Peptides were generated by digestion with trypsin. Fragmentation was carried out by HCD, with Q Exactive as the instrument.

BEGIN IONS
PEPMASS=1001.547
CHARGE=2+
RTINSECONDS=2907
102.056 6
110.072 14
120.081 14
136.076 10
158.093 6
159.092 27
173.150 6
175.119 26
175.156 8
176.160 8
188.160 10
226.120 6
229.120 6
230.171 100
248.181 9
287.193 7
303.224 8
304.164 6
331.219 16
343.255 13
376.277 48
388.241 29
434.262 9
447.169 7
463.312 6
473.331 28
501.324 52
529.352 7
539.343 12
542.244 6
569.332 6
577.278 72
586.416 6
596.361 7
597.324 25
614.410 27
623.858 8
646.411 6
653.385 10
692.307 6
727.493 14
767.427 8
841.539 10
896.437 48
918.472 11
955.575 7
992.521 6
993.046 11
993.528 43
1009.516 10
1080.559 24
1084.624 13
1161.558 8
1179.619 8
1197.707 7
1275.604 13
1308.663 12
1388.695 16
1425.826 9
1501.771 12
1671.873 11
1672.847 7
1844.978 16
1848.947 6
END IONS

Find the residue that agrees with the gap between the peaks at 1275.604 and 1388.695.
The spacing of 113.091 matches leucine or isoleucine (L/I), whose residue mass is 113.084.

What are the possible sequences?
  [TMT6plex]-TGIILNNELLDLC[Carbamidomethyl]ER [0.99]

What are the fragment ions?
102.06 (imm(E)) | 158.09 (y1-NH3) | 175.12 (y1) | 229.12 (int(LD)) | 230.17 (tag ion) | 303.22 (a1) | 304.16 (y2) | 331.22 (b1) | 388.24 (b2) | 447.17 (y3-NH3) | 473.33 (a3) | 501.32 (b3) | 577.28 (y4) | 586.42 (a4) | 614.41 (b4) | 692.31 (y5) | 727.49 (b5) | 841.54 (b6) | 918.47 (y7) | 955.58 (b7) | 1084.62 (b8) | 1161.56 (y9) | 1197.71 (b9) | 1275.60 (y10) | 1388.70 (y11) | 1425.83 (b11) | 1501.77 (y12) | 1671.87 (y14)

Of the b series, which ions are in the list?
b1, b2, b3, b4, b5, b6, b7, b8, b9 and b11.